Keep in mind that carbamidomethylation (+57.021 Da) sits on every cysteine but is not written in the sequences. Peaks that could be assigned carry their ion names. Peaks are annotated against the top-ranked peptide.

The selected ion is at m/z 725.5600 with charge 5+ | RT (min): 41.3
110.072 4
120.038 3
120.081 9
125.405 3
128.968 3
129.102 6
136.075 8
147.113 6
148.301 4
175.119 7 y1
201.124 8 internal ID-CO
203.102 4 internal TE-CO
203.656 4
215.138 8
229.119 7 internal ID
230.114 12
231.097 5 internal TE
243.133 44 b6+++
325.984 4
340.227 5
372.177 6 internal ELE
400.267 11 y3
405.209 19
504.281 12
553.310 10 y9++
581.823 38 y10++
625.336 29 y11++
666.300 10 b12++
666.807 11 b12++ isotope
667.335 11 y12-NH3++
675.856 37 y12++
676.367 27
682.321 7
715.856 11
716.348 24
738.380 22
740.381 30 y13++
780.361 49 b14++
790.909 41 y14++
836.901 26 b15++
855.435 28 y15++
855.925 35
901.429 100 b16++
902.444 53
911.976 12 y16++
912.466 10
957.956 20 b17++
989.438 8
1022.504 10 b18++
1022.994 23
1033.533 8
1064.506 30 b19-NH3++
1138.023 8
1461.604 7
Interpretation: RRGEIDMATEGDVELELETETSGPERPPEKPR (good)
PTMs: none
Precursor error: +2.8 ppm
Share of listed intensity explained: 62%

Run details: Species sampled: Homo sapiens. The fragments were produced by HCD.